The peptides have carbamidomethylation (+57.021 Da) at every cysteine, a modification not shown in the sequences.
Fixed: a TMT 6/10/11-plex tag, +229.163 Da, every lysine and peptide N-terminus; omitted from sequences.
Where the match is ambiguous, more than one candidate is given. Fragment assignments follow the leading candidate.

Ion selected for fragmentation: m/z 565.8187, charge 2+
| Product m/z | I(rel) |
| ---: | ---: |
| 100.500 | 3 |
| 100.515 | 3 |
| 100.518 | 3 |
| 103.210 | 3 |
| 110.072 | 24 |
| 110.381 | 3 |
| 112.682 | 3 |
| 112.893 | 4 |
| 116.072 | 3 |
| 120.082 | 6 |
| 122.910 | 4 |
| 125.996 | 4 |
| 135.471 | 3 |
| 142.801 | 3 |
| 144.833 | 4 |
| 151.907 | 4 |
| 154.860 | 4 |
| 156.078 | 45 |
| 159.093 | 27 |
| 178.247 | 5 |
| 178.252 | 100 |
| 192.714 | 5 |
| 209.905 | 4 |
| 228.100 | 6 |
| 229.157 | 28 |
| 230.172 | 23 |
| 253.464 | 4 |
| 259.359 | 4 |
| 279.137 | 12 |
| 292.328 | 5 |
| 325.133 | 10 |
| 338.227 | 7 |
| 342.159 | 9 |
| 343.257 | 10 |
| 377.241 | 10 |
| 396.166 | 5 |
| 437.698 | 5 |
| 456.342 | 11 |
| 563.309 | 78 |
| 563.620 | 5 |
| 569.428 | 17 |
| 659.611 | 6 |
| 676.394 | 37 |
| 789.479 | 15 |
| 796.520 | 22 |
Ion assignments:
  156.08 y1 +H
  342.16 y2 +W
  377.24 b1 +F
  563.31 b3 +AD
  676.39 b4 +L
  789.48 b5 +I
  110.07 H immonium
  120.08 F immonium
  159.09 W immonium
  230.17 tag ion
What it could be:
1) FADLIWH (highly likely)
Modified residues: only the fixed ones
Mass error: +9.3 ppm
Matched intensity: 46%
Bond coverage: 5 of 6
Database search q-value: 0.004
Source protein: Transcriptional repressor, CopY family (Dhaf_0730, B8FW08)
Residues: 13-19
Precursor neutral mass: 1129.623 Da
Stretches of unproven order: A2-D3

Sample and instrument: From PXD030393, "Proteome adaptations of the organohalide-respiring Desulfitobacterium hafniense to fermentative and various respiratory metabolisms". Taxonomy: Desulfitobacterium hafniense DCB-2. The sample: strain: DCB-2; material: cells; extract: OFF-Gel peptide fraction; fraction: 05. Enzyme used for proteolysis: trypsin. Spectra were recorded on Orbitrap Fusion Lumos using HCD fragmentation.